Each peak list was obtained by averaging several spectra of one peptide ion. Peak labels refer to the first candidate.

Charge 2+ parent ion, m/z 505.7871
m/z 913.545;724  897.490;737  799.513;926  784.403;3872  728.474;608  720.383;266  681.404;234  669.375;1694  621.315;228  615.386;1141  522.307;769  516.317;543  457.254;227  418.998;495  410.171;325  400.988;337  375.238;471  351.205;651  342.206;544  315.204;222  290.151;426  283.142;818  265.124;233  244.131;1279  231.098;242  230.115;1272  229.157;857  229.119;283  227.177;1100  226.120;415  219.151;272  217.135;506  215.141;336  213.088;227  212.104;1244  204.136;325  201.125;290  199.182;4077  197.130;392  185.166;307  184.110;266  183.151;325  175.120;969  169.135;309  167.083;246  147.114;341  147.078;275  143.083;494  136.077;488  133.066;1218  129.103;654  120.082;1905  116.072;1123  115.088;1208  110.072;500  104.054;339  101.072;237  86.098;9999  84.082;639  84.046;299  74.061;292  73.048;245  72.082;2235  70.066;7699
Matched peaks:
y1 +R	175.120
y3 +LS	375.238
y4 +F	522.307
y5 +F	669.375
y6 +D	784.403
y7 +L	897.490
b2 +LL	227.177
b3 +D	342.206
a2	199.182
int. LS	201.125
int. LD	229.119
int. DFF	410.171
immonium L/I	86.098
immonium F	120.082
Interpretation: LLDFFLSR
Confidence: secure
Alternatives: none close
Modifications: none
Theoretical neutral mass: 1009.5597 Da
Cleavages seen: 6 of 7
Source protein: Cell division topological specificity factor (minE, P0A734)
Position in protein: 3-10
Protein's organism: Escherichia coli

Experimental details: Sample from Escherichia coli. Ion dissociation was performed by HCD.